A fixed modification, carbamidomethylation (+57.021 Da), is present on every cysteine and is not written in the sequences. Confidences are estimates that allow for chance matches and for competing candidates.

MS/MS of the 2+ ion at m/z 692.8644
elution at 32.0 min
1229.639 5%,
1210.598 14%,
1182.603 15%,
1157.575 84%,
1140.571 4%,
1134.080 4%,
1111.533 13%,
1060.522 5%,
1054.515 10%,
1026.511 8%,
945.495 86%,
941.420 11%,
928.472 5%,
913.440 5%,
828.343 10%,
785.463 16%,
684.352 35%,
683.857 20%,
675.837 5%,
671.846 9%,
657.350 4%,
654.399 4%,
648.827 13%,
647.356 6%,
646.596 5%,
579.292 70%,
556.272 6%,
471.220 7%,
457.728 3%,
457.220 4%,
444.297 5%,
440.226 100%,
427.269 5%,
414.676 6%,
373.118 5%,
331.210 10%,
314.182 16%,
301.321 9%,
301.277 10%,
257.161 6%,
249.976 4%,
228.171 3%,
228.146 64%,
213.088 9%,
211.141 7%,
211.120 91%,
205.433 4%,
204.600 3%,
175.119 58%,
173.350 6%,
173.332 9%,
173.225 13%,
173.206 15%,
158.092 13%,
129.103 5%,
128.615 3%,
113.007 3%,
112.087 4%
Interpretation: ARPN(+0.98)CGGNLLGVR [confident, 99%]
Calculated monoisotopic mass: 1383.7041 Da; Precursor mass error: +7.3 ppm; Intensity explained: 85%; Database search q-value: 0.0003; Protein: Aggrecan core protein (ACAN, P16112); Taxon: Homo sapiens; Neutral mass: 1383.714 Da; Order not fixed by the main ion series: A1-R2, G6-N8
Ion assignments:
- imm R-17, 112.087
- y1-17, 158.092
- y1, 175.119
- b2-17, 211.120
- int(PN(+0.98)), 213.088
- b2, 228.146
- y2-17, 257.161
- y3-17, 314.182
- y3, 331.210
- int(PN(+0.98)C), 373.118
- b8^2, 414.676
- y4-17, 427.269
- b4, 440.226
- y4, 444.297
- b9^2, 471.220
- b11^2, 556.272
- y11^2, 579.292
- y12-17^2, 648.827
- y6-17, 654.399
- p-18^2, 683.857
- p-17^2, 684.352
- y8, 785.463
- b8, 828.343
- y9-17, 928.472
- b9, 941.420
- y9, 945.495
- a10, 1026.511
- b10, 1054.515
- y10, 1060.522
- b11, 1111.533
- y11, 1157.575
- a12, 1182.603
- b12, 1210.598

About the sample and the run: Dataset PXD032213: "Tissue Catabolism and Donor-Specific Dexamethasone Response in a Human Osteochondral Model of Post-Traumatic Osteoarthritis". The sample was prepared from Homo sapiens. Recorded for this sample: material: articular cartilage; clinical group: normal (Collins grade 0-1); treatment: no treatment; time: 21 days culture; medium: low-glucose phenol red-free DMEM. The protease here was trypsin. Measured on Q Exactive HF-X (HCD).